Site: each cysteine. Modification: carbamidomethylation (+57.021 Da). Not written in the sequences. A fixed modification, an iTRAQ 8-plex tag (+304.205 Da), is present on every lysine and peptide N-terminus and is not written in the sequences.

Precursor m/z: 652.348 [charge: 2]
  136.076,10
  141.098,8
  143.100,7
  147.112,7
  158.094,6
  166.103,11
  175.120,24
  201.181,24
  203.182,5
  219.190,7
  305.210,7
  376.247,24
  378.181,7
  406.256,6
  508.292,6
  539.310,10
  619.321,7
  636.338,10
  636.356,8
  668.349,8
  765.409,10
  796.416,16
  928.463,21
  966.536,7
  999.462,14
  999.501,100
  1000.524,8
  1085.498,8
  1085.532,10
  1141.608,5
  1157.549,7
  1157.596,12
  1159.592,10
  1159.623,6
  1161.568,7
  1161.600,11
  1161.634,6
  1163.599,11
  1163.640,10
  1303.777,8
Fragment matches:
- 175.120: y(1) +R
- 508.292: y(4) +LGY
- 636.338: y(5) +Q
- 928.463: y(7) +YE
- 376.247: b(1) +A
- 539.310: b(2) +Y
- 668.349: b(3) +E
- 796.416: b(4) +Q
- 966.536: b(6) +LG
- 158.094: y(1)-NH3
- 378.181: y(3)-NH3
- 619.321: y(5)-NH3
- 136.076: immonium Y
Assignment: AYEQLGYR, probability 0.99
PTMs: only the fixed ones
Chemical formula: C52[13C]7H90N15[15N]O17
Monoisotopic mass: 1302.6875 Da
Backbone bonds with an ion: 6 of 7
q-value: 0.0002
Taxon: Felis catus
Observed mass: 1302.681 Da
Order not shown by the fragments: L5-G6

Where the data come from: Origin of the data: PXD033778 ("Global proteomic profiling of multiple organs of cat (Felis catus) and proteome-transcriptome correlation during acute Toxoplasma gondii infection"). The sample material stems from Felis catus. Sample conditions: time: 7 days post-infection. Proteins were proteolysed with trypsin. Instrument | TripleTOF 5600.